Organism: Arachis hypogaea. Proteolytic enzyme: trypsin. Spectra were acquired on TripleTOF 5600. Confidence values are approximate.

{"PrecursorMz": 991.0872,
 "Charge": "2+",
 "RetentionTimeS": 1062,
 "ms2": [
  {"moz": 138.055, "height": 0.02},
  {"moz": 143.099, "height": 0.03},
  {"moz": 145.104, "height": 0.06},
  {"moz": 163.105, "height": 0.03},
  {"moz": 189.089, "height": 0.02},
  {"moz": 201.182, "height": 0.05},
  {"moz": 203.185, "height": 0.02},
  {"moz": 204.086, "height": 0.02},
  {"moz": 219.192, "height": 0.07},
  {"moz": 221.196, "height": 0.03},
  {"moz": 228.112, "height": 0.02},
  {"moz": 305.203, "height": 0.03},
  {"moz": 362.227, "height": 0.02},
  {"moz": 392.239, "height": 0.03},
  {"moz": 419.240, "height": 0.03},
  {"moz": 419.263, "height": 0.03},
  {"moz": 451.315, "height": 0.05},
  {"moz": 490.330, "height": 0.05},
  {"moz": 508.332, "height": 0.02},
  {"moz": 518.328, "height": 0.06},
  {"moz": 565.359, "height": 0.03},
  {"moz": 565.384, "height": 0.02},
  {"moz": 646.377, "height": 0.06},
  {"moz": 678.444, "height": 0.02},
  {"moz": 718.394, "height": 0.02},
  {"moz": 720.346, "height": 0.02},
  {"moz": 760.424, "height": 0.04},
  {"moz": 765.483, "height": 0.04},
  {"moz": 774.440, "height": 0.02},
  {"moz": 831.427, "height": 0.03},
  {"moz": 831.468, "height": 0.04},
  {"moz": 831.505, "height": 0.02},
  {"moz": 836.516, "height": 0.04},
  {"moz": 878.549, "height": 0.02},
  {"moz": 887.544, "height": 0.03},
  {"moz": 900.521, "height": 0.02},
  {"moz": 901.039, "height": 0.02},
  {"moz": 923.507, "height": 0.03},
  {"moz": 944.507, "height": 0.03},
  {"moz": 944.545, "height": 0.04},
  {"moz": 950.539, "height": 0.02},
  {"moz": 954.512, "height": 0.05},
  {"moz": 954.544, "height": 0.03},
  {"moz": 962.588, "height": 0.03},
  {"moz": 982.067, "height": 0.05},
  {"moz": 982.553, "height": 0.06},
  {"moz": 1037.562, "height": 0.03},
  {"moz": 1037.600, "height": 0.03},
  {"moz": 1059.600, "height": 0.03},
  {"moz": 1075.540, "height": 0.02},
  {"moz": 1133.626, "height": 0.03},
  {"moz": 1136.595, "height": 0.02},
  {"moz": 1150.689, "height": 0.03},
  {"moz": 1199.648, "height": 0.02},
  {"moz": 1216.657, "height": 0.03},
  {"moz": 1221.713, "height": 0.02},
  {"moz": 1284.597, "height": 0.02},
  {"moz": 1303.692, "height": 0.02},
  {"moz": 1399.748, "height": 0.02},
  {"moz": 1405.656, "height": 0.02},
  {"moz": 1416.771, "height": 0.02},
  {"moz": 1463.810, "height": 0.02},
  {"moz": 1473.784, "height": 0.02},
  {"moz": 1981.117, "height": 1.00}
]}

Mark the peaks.
- b_1, 419.26
- y_1, 451.32
- a_2, 490.33
- y_2, 508.33
- b_2, 518.33
- y_3, 565.36
- b_3, 646.38
- y_4, 678.44
- b_4, 760.42
- y_5, 765.48
- b_5, 831.47
- y_6, 836.52
- b_6, 944.55
- parent-H2O(2+), 982.07
- parent-NH3(2+), 982.55
- y_8, 1037.60
- y_9-NH3, 1133.63
- y_9, 1150.69
- b_9-NH3, 1199.65
- b_9, 1216.66
- y_10, 1221.71
- b_10, 1303.69
- b_11-NH3, 1399.75
- b_11, 1416.77
- y_12, 1463.81
- b_12, 1473.78
- parent, 1981.12

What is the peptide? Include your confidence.
- [+304.2054]-NVQNALNSASLGGK[+304.2054]: high